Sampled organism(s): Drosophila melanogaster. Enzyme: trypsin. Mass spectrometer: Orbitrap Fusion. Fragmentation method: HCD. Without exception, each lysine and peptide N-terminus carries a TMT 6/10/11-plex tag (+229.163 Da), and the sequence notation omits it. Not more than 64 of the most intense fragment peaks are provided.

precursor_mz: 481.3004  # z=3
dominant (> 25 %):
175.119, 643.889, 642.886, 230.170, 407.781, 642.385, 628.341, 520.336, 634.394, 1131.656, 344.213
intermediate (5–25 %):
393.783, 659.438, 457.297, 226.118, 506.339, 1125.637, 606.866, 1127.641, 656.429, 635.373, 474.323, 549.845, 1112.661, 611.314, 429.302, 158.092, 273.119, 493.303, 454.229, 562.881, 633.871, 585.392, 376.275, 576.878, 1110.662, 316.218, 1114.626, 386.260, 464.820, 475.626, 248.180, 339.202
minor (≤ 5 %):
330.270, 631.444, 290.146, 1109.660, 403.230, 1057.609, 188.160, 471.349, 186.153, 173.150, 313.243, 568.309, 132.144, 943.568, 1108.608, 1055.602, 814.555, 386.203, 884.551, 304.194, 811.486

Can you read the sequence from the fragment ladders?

The 3+ precursor ion, m/z 481.3004, has neutral mass 1440.879 Da.

y ions, from the C-terminus, starting at water plus a proton (19.018):
y1 175.119: +156.101 = R
y2 290.146: +115.027 = D
y3 403.230: +113.084 = L/I
y5 628.341: +225.111 = a gap, perhaps P + Q
From the final y ion to the whole peptide (MH+): 813.55 = an open gap

b ladder from the N-terminus, baseline proton = 1.007:
b1 344.213: +343.206 = N with the terminal +229.16
b2 457.297: +113.084 = L/I
b3 814.555: +357.258 = K(+229.16)

That gives NLK[225.111 Da]LDR; these steps do not settle the rest. Each L may be isoleucine.

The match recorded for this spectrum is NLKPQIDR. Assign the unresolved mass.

Gap 225.111 -> PQ (225.111)
Its calculated mass is 1440.882 Da, and the precursor gives 1440.879.

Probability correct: 0.99
Ion assignments: 158.09 is y1-NH3; 175.12 is y1; 226.12 is int PQ; 230.17 is cleaved tag; 273.12 is y2-NH3; 290.15 is y2; 316.22 is a1; 339.20 is int PQI; 344.21 is b1; 386.20 is y3-NH3; 403.23 is y3; 407.78 is b3++; 429.30 is a2; 454.23 is int PQID; 457.30 is b2; 471.35 is int LK; 475.63 is p-NH3+++; 493.30 is y6++; 520.34 is b5++; 549.85 is y7++; 576.88 is b6++; 611.31 is y5-NH3; 628.34 is y5; 634.39 is b7++; 814.56 is b3